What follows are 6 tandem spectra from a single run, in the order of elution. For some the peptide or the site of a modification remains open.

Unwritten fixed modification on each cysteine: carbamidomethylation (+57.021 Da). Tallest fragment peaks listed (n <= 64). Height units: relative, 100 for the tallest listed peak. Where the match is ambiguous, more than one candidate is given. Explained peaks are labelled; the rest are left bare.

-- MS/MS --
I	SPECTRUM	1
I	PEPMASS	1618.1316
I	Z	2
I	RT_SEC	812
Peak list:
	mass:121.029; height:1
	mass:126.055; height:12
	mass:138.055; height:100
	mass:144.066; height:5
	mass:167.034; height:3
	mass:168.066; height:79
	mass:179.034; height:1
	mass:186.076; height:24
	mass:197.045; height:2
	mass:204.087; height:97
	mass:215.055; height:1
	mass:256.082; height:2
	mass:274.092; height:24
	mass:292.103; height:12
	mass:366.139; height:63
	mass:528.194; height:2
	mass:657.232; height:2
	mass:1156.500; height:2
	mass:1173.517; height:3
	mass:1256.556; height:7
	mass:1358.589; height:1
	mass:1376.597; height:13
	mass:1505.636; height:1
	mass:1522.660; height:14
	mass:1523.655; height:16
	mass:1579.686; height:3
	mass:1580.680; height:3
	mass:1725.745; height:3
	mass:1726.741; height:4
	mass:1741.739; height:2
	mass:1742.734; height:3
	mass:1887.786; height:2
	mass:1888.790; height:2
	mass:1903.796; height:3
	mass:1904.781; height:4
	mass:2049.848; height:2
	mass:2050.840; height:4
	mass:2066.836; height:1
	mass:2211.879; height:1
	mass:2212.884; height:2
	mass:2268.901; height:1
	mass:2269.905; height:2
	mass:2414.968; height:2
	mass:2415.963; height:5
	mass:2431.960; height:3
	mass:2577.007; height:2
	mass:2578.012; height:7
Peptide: none found

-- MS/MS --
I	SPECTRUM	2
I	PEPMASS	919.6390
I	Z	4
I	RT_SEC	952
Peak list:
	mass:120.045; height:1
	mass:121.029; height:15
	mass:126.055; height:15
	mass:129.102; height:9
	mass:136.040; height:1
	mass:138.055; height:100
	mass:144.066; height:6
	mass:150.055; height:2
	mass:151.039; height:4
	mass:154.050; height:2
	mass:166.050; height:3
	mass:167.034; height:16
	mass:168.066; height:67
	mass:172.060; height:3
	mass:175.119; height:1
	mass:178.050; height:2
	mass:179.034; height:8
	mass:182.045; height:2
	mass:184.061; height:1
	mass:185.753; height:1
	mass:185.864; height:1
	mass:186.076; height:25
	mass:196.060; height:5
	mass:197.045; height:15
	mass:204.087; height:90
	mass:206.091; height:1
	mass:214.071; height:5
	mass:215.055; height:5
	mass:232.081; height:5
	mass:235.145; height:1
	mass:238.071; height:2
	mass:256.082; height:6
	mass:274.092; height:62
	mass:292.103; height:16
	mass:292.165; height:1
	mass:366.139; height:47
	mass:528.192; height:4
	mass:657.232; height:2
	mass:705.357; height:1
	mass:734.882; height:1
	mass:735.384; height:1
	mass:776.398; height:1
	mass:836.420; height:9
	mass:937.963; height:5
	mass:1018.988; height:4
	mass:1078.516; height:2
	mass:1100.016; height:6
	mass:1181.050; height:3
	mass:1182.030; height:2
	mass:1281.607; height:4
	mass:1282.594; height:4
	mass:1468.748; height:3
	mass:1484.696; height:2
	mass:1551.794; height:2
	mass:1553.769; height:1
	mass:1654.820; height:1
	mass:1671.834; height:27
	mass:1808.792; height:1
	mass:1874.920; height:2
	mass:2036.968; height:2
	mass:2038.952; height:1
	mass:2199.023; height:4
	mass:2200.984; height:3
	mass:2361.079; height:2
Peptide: no reliable match

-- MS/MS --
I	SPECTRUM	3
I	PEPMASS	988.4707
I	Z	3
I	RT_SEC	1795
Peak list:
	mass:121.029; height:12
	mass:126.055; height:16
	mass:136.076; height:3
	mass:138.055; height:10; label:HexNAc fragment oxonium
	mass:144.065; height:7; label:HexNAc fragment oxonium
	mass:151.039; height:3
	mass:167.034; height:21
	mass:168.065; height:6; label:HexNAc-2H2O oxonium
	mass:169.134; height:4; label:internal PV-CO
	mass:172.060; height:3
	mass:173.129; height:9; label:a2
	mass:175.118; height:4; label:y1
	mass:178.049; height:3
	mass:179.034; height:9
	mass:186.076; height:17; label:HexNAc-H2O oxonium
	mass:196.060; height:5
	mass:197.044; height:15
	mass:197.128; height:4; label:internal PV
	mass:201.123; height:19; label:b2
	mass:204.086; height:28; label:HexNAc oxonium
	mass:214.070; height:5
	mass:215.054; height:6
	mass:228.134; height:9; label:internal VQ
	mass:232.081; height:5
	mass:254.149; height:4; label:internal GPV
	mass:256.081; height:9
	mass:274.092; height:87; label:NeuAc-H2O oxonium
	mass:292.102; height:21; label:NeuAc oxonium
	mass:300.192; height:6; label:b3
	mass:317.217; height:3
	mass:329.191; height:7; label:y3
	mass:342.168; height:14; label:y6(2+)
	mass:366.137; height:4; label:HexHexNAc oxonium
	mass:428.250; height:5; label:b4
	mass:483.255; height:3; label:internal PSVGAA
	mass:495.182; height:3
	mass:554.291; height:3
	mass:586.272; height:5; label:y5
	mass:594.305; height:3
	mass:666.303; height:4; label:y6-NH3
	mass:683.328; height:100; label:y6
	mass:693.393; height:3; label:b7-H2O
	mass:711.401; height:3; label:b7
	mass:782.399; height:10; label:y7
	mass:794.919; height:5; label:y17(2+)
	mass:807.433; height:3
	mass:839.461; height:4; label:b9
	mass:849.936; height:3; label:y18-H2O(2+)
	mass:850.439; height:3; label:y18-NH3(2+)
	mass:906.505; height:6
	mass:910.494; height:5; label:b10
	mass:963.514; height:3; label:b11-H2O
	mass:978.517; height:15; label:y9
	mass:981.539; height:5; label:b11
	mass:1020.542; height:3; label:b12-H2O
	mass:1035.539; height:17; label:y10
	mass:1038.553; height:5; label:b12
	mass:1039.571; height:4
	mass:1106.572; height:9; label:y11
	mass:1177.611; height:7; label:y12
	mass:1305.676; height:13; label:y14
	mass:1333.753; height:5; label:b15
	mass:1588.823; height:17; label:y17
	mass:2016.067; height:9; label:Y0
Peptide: TVVQPSVGAAAGPVVPPCPGR and O-linked sugar of composition HexNAc1Hex1NeuAc2 (+947.323 Da), position not fixed by the fragments (90%)

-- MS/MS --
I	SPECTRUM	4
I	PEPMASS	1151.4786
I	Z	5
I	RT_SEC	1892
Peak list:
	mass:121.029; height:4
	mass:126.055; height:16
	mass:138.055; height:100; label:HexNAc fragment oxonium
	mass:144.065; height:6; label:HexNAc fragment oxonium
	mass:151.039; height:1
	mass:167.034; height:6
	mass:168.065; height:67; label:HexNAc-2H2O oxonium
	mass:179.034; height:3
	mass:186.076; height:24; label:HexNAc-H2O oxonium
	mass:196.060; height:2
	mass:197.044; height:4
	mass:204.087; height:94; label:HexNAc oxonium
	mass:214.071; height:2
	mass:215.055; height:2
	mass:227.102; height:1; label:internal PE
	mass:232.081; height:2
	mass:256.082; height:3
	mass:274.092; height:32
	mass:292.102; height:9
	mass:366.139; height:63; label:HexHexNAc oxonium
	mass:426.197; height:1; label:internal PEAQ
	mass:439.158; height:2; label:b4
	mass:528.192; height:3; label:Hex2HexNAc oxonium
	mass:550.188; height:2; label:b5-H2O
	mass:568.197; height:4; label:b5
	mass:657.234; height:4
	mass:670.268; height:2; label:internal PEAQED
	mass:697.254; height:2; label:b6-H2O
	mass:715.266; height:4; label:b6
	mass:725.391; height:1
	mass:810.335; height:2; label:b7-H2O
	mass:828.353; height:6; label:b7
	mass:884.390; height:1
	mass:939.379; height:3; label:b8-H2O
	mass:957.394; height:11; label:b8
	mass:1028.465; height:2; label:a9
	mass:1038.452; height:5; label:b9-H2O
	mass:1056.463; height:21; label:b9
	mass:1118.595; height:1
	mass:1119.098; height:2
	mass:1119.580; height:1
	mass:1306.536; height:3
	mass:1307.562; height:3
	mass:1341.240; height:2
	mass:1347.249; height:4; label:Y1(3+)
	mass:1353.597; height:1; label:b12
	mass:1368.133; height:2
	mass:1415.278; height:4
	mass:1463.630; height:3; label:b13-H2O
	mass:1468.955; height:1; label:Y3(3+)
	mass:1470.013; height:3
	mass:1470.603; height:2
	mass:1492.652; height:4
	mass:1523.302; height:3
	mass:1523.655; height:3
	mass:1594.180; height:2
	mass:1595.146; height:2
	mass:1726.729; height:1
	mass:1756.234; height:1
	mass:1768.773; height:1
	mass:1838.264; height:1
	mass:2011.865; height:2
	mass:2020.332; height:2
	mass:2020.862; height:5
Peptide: EGDHEFLEVPEAQEDVEATFPVHQPGNYSCSYR carrying about 1915 Da of N-glycan of unsettled composition, taking the precursor as the M+2 isotope peak (90%)

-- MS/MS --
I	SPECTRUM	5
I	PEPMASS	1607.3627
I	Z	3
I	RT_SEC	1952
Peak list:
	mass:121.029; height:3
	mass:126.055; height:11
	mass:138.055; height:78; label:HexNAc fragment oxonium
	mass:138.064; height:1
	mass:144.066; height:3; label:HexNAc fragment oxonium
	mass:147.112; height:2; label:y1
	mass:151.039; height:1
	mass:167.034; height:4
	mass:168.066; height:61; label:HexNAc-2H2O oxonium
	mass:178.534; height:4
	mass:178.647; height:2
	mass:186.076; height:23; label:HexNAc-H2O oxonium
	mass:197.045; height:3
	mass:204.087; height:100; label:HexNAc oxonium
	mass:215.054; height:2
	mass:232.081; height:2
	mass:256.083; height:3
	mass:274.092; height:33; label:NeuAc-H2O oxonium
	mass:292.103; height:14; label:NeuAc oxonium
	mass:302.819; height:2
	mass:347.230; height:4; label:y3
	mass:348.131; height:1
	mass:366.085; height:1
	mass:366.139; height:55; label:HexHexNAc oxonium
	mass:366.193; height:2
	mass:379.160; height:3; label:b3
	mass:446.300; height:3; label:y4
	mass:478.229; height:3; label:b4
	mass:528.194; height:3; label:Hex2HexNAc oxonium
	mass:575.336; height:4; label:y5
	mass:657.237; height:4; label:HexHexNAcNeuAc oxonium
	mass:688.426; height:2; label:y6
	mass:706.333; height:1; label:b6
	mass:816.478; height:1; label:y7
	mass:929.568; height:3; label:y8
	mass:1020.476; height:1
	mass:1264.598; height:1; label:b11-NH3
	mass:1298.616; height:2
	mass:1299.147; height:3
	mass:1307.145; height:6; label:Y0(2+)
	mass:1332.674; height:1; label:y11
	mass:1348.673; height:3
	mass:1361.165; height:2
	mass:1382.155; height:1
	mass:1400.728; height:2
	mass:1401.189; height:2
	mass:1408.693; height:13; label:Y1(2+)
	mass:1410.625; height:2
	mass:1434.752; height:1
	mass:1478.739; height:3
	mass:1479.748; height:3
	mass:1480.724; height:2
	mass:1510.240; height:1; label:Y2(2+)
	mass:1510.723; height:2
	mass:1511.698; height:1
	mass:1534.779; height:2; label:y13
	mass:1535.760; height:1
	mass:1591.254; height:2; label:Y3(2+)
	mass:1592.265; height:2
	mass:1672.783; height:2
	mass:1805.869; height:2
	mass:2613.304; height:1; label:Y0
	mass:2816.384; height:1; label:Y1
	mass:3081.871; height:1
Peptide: TYNVLDMKN[Glycan:HexNAc4Hex5NeuAc2]TTCQDLQIEVTVK isolated at M+2 (90%)
Residues the ladder does not order: T1-N3, L5-D6, M7-N9, C12-D14, T20-V21

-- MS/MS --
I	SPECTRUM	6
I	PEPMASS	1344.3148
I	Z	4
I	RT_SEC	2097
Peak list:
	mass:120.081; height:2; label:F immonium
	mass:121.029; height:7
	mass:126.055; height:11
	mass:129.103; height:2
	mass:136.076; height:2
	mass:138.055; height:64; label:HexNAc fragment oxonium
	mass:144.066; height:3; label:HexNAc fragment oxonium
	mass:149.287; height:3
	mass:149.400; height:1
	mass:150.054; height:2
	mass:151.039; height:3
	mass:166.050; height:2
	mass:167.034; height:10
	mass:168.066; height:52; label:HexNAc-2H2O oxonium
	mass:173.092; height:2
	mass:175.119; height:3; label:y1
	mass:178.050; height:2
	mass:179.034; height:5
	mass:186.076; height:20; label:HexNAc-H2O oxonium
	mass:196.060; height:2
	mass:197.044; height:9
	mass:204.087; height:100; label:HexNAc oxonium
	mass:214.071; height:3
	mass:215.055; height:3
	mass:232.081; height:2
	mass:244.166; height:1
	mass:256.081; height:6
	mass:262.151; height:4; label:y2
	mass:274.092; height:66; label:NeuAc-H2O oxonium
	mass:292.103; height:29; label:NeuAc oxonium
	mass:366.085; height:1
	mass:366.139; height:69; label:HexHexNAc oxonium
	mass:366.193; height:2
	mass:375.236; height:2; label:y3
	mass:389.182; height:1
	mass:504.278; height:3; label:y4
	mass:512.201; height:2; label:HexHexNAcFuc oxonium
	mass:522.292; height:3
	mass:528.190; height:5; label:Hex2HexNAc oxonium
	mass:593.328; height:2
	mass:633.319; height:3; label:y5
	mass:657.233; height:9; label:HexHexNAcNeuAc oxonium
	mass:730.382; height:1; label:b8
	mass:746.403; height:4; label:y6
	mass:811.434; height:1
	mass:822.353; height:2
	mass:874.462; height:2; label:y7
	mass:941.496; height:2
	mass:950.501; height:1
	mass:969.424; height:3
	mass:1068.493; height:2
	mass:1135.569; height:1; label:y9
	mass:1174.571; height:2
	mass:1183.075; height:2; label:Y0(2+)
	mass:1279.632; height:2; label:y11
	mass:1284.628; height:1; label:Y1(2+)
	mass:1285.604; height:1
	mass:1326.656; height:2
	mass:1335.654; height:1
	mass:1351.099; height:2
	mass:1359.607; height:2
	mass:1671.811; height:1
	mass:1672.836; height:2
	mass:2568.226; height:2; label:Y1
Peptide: AALAAFNAQNN[Glycan:HexNAc5Hex6Fuc1NeuAc3]GSNFQLEEISR isolated at M+2 (90%)
Residues the ladder does not order: A1-A8, Q9-N11, G12-S13, N14-F15

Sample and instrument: Sample: Homo sapiens. The proteins had been digested by trypsin. The peptide ions were fragmented by HCD; the mass spectrometer was Q Exactive HF.